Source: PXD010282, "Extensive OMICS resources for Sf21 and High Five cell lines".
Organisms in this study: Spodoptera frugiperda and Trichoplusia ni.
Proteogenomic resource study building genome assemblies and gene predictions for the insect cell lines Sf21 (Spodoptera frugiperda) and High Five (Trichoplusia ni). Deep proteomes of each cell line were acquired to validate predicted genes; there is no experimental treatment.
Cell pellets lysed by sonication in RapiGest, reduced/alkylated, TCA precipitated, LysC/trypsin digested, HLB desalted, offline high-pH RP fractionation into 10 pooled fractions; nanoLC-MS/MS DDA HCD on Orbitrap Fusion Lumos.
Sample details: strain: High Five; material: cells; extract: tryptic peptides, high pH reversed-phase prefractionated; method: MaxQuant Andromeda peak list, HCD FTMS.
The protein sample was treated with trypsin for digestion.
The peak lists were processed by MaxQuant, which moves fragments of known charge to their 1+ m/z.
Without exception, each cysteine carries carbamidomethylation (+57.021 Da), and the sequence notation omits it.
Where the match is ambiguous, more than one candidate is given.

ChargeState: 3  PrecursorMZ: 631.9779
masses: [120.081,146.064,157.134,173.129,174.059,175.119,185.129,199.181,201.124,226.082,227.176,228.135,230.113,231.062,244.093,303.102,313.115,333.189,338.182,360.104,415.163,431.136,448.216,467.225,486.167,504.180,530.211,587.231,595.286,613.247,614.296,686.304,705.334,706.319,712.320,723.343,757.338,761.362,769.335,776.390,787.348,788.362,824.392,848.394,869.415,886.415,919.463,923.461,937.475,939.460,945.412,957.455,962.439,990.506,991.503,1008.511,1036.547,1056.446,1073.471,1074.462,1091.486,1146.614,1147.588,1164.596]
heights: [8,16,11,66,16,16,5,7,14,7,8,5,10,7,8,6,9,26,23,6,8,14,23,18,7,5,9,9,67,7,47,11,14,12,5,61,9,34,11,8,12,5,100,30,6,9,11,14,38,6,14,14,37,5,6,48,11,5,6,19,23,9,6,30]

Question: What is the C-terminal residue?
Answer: Arginine, written R.

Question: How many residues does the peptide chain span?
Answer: Length: 18 residues.

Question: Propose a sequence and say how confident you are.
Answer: SLN[Deamidated]DEAVGVALTQFDSAR
P(correct): 90%
Lower-ranked matches: none in contention

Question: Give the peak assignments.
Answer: 120.08 Imm-F; 157.13 internal-AL-CO; 173.13 a2; 175.12 y1; 185.13 internal-AL; 201.12 b2; 228.14 internal-AVG; 230.11 internal-TQ; 231.06 internal-N[Deamidated]D; 333.19 y3; 360.10 internal-N[Deamidated]DE; 448.22 y4; 595.29 y5; 613.25 b6-H2O; 705.33 y6-H2O; 706.32 y6-NH3; 712.32 b7-H2O; 723.34 y6; 769.34 b8-H2O; 787.35 b8; 824.39 y7; 886.42 b9; 919.46 y8-H2O; 937.48 y8; 957.46 b10; 990.51 y9-H2O; 991.50 y9-H2O M+1; 1008.51 y9; 1164.60 y11